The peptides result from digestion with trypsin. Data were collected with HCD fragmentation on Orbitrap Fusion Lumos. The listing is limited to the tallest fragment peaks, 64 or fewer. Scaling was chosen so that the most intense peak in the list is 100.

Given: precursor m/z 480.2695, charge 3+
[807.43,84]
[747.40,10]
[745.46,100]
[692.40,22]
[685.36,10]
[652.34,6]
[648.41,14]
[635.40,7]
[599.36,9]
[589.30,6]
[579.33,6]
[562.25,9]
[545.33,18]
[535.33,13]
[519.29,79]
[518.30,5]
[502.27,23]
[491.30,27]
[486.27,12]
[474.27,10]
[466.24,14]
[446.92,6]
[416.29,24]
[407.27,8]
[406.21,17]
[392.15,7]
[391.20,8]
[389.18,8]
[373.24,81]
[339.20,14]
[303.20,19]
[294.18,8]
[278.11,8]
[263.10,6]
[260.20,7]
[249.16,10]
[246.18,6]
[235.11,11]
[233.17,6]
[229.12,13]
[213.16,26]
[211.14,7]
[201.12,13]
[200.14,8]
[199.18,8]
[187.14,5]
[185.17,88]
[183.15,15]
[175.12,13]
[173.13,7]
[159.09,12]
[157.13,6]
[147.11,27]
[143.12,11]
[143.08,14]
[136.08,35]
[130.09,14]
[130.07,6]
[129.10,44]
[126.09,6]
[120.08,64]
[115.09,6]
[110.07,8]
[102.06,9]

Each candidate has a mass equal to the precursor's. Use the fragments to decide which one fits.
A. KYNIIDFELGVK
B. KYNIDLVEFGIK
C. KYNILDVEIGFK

Choice A (KYNIIDFELGVK).

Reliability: firm, 99%
What each peak is: 147.11 [y1], 246.18 [y2], 303.20 [y3], 416.29 [y4], 545.33 [y5], 692.40 [y6], 807.43 [y7], 406.21 [b3], 519.29 [b4], 747.40 [b6], 129.10 [y1-H2O], 130.09 [y1-NH3], 389.18 [b3-NH3], 502.27 [b4-NH3], 491.30 [a4], 474.27 [precursor-H2O+++], 391.20 [int YNI], 392.15 [int DFE], 102.06 [immonium E], 120.08 [immonium F], 136.08 [immonium Y]